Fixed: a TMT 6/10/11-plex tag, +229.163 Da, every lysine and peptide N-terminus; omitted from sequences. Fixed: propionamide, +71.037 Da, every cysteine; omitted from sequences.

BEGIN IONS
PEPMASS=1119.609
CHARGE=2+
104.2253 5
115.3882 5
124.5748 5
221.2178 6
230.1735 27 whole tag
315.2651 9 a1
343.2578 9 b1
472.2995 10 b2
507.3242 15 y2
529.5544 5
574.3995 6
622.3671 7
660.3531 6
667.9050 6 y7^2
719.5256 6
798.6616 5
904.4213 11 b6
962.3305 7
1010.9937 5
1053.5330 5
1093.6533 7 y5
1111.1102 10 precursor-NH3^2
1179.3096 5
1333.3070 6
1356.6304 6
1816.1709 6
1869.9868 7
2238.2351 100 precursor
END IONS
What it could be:
1) IEEGMDQINKDMK | very likely
Mods: only the fixed ones; Molecular formula: C87[13C]12H167N20[15N]3O30S2; Calculated mass: 2237.2004 Da; Share of listed intensity explained: 66%; Bond coverage: 5 of 12; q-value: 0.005; From protein: Synaptosomal-associated protein 25 (Snap25, P60879); Taxon: Mus musculus; Measured neutral mass: 2237.203 Da; Stretches of unproven order: E3-D6, Q7-I8, N9-D11, M12-K13

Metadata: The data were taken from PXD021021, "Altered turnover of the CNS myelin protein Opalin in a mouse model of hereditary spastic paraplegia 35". The sample was obtained from Mus musculus. Sample conditions: material: brain myelin; mixed conditions: wild type and FA2H knockout at 6, 13 and 17 months. Digestion enzyme: trypsin. Source instrument: LTQ Orbitrap Velos. Fragment m/z values are singly charged equivalents where a charge could be assigned, and as recorded otherwise.